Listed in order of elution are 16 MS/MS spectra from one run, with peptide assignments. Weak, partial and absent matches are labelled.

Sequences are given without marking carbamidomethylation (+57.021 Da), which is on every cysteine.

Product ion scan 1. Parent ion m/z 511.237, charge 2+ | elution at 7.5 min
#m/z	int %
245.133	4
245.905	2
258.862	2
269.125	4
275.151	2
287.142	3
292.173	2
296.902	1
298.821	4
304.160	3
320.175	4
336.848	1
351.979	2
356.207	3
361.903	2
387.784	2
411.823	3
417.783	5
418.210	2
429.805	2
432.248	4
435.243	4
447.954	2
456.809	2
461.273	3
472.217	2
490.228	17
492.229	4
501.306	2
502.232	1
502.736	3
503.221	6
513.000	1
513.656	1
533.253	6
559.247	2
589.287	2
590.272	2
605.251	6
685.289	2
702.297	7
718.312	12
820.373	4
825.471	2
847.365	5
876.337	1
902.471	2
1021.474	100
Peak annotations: no assignments
Ranking: no reliable match

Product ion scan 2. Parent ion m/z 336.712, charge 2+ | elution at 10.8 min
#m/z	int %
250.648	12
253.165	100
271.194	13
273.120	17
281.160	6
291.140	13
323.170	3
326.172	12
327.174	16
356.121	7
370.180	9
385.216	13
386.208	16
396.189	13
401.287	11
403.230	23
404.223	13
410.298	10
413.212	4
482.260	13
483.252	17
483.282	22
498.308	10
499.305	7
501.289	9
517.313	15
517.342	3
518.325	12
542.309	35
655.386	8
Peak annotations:
- y5, 403.230
- y5-NH3, 386.208
- y6-NH3, 542.309
- b2-NH3, 253.165
Ranking:
#1 LRAGGAK (confidence 0.20)
#2 IRAGGAK (confidence 0.20)
I/L variants: identical fragment masses.

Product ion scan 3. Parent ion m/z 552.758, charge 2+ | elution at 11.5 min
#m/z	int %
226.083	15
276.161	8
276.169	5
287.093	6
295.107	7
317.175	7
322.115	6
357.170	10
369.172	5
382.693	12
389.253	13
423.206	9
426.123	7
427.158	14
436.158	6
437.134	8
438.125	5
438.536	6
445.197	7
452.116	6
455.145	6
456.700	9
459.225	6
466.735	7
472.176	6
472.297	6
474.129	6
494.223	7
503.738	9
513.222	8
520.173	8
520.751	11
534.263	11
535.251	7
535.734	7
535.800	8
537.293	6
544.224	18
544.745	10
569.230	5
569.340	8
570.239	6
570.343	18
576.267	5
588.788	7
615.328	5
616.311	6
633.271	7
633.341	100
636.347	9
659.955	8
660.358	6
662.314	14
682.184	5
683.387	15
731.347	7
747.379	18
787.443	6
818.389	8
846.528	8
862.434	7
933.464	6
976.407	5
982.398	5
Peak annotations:
- y2 +TR, 276.169
- y3 +L, 389.253
- y5 +PM(+15.99), 633.341
- y5(2+), 317.175
- y6 +N, 747.379
- y8(2+) +AN, 466.735
- b5, 472.176
- b6 +P, 569.230
- y5-CH4SO, 569.340
- y5-H2O, 615.328
- y5-NH3, 616.311
- y6-CH4SO, 683.387
- b3-H2O, 226.083
- b5-NH3, 455.145
- PM(+15.99)LT internal, 459.225
Ranking:
#1 GDANNPM(+15.99)LTR (confidence 0.99)

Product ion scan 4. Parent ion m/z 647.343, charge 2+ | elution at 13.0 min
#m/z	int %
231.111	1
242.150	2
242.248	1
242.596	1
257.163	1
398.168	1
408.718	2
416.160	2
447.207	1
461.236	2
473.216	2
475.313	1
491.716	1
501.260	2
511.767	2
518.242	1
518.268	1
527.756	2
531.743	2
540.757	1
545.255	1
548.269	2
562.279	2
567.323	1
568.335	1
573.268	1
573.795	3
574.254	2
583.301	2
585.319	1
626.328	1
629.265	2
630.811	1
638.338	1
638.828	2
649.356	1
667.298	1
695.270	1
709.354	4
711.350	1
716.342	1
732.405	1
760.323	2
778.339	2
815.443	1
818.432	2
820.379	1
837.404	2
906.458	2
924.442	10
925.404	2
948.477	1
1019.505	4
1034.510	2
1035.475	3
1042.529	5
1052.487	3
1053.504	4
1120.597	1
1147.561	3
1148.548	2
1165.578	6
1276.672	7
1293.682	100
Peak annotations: no assignments
Ranking: not identified

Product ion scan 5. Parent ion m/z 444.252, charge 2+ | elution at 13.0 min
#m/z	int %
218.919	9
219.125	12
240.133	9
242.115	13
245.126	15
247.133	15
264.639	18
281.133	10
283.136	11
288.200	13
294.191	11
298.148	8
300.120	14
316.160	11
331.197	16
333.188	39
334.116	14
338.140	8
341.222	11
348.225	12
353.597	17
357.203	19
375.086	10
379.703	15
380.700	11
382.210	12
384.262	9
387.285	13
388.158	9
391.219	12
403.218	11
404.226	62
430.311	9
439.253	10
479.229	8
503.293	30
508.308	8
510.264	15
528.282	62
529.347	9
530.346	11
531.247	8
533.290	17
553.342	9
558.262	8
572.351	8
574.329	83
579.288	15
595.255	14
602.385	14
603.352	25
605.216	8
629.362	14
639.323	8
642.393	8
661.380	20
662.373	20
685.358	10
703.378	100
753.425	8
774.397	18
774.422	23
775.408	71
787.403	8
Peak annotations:
- y3 +ASR, 333.188
- y4 +A, 404.226
- y5 +V, 503.293
- y6 +A, 574.329
- y7 +E, 703.378
- y8 +A, 774.422
- y2-NH3, 245.126
- y3-NH3, 316.160
- y7-H2O, 685.358
Ranking:
#1 LAEAVAASR (confidence 0.98)

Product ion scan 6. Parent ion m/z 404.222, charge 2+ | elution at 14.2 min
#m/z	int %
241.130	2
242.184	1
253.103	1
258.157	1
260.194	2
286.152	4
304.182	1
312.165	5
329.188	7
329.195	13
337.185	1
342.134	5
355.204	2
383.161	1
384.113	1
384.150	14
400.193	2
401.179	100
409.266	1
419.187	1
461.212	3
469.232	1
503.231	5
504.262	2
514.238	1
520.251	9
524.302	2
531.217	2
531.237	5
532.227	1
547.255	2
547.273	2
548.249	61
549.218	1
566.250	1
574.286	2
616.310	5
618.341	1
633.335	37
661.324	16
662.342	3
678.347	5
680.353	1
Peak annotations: no assignments
Ranking: not identified

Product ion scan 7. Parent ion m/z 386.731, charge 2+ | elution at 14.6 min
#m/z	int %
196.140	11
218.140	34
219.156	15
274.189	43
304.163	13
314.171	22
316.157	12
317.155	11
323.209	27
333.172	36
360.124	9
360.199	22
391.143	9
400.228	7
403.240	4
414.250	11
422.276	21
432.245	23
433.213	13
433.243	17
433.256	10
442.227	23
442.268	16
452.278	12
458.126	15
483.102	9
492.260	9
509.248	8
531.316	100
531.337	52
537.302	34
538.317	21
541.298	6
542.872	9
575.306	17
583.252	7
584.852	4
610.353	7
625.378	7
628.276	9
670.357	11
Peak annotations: no assignments
Ranking: no peptide assigned

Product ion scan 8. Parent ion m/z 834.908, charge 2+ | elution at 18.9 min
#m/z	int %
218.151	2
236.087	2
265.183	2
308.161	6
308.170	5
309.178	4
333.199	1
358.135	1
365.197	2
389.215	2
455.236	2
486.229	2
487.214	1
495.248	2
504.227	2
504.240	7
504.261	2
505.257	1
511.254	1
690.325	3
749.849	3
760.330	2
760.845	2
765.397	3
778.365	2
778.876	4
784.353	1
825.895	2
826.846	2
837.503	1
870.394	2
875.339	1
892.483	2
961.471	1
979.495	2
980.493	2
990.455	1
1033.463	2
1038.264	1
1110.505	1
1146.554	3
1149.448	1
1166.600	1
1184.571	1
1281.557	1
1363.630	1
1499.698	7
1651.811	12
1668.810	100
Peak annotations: no assignments
Ranking: not identified

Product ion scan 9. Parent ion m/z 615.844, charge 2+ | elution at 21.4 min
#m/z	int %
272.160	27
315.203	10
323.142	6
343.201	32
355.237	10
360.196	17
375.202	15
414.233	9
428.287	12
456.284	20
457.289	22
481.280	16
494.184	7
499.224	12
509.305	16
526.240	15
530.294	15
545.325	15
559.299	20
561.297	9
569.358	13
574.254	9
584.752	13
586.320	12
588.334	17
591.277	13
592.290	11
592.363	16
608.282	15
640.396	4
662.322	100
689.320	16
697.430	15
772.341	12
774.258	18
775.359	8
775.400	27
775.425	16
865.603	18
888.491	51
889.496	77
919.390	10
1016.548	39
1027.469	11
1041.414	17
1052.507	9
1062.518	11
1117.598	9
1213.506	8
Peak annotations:
- y6, 591.277
- y7 +A, 662.322
- y8 +I, 775.400
- y9 +I, 888.491
- y11 +GA, 1016.548
- y12 +T, 1117.598
- y12(2+), 559.299
- b3 +ITG, 272.160
- b4 +A, 343.201
- b5 +I, 456.284
- b6 +I, 569.358
- b7 +A, 640.396
- b8 +G, 697.430
- y6-NH3, 574.254
- a4, 315.203
- a5, 428.287
- GAII internal, 355.237
Ranking:
#1 ITGAIIAGGQSSR (confidence 0.99)

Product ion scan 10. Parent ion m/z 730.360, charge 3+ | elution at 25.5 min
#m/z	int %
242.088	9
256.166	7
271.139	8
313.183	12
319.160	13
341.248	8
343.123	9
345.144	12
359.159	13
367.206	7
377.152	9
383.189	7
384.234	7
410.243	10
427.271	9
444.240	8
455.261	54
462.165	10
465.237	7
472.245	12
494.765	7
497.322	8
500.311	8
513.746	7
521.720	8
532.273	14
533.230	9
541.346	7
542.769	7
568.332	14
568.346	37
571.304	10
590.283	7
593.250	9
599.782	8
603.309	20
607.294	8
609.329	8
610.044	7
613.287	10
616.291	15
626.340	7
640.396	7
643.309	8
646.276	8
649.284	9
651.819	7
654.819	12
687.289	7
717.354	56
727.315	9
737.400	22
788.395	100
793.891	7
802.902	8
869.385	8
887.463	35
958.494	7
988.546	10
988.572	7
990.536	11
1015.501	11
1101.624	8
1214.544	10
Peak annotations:
- y3 +DGK, 319.160
- y5 +NV, 532.273
- y6 +A, 603.309
- y7 +N, 717.354
- y8 +A, 788.395
- y9 +V, 887.463
- y9(2+), 444.240
- y10 +A, 958.494
- b3 +IAQ, 313.183
- b5 +AA, 455.261
- b6 +L, 568.346
- b11, 1015.501
- b13-NH3, 1214.544
- AAL internal, 256.166
- AQA internal, 271.139
Ranking:
#1 IAQAALSTDGSSEAVANANVDGK (confidence 0.99)

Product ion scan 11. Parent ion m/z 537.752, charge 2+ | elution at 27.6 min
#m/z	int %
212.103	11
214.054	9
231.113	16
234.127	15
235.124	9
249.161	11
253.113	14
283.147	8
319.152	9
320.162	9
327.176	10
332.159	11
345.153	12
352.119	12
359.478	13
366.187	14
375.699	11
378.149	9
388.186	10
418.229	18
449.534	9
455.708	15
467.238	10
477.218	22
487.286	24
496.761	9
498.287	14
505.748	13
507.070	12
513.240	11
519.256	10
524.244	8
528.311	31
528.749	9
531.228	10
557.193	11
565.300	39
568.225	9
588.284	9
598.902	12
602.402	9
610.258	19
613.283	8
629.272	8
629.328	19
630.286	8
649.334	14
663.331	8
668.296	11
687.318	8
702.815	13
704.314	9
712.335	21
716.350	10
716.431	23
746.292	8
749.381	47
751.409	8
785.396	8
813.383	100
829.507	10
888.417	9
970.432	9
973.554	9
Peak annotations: no assignments
Ranking: no reliable match

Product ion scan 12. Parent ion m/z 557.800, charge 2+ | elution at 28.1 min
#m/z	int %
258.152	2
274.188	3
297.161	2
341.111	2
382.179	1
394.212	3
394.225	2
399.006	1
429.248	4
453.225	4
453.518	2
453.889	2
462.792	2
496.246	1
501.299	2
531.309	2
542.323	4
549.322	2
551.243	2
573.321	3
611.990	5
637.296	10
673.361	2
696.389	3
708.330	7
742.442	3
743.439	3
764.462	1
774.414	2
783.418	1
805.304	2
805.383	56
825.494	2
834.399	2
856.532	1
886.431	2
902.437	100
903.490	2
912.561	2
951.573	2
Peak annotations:
- y5, 637.296
- y6 +A, 708.330
- y7 +P, 805.383
- y8 +P, 902.437
Ranking:
#1 IVPPADEFAR (confidence 0.90)

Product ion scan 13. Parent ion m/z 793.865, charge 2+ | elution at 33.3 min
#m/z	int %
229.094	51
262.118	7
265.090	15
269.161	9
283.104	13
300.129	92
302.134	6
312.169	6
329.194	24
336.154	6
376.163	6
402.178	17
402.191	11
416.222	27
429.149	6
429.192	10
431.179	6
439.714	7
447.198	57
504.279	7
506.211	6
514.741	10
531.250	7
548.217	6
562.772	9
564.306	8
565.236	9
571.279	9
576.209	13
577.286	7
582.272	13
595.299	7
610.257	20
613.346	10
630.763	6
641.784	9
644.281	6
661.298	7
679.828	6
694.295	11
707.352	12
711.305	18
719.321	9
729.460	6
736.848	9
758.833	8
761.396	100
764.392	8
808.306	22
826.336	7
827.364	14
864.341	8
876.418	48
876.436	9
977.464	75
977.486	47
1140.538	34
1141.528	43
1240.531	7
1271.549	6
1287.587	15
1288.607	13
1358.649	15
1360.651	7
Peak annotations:
- y3 +PGR, 329.194
- y4 +S, 416.222
- y7 +PTF, 761.396
- y8 +D, 876.418
- y9 +T, 977.464
- y10 +Y, 1140.538
- y11 +F, 1287.587
- y12 +A, 1358.649
- y12(2+), 679.828
- y13(2+) +N, 736.848
- b2 +NN, 229.094
- b3 +A, 300.129
- b4 +F, 447.198
- b5 +Y, 610.257
- b6 +T, 711.305
- b7 +D, 826.336
- y3-NH3, 312.169
- b3-NH3, 283.104
- b4-H2O, 429.192
- b6-NH3, 694.295
- b11-H2O, 1240.531
- TFS internal, 336.154
Ranking:
#1 NNAFYTDPTFSPGR (confidence 0.99)

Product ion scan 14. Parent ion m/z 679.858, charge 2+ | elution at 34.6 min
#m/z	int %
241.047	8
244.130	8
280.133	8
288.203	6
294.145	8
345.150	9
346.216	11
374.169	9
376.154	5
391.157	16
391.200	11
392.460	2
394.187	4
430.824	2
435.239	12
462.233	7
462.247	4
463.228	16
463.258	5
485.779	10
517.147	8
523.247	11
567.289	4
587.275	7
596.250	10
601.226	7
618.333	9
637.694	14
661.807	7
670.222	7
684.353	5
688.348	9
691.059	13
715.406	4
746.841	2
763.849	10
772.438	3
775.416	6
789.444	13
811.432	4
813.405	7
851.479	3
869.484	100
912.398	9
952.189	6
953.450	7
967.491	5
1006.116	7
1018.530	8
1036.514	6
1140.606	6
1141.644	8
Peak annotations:
- y2 +LR, 288.203
- y6, 715.406
- y7 +G, 772.438
- y8 +P, 869.484
- y8(2+), 435.239
- y11 +GDV, 1140.606
- b4, 391.157
- b6 +VP, 587.275
- y8-H2O, 851.479
Ranking:
#1 FAGDVPGNAIELR (confidence 0.99)

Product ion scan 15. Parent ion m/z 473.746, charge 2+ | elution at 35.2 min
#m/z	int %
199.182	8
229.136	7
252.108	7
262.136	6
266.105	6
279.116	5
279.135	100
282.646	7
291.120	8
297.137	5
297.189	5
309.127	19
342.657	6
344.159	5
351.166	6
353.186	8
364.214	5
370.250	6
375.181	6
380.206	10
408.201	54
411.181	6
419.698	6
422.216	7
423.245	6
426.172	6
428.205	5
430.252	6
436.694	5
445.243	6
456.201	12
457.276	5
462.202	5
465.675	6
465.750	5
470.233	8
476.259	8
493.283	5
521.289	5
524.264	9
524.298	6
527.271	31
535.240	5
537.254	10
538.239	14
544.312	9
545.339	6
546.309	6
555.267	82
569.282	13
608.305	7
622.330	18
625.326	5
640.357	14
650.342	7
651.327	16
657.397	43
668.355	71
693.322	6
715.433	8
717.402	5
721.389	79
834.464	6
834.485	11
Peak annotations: no assignments
Ranking: no peptide assigned

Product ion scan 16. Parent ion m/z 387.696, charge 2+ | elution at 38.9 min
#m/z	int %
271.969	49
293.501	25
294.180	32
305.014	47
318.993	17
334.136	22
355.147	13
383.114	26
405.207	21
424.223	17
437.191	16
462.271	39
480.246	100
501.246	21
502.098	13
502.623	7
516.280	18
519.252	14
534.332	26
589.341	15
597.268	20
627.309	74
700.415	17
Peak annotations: no assignments
Ranking: not identified

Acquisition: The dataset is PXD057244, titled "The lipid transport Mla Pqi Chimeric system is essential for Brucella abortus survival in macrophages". Biological source: Brucella abortus. Cells lysed with DDM buffer and sonicated; avidin blocking; MpcA-StrepTag affinity purification on MagStrep XT beads; FASP tryptic digestion; LC-MS/MS on a timsTOF Pro. The sample: material: cell lysate; extract: Strep-tag affinity pull-down of MpcA (MagStrep XT beads). Peptides were generated by digestion with trypsin. Mass spectrometer: timsTOF Pro.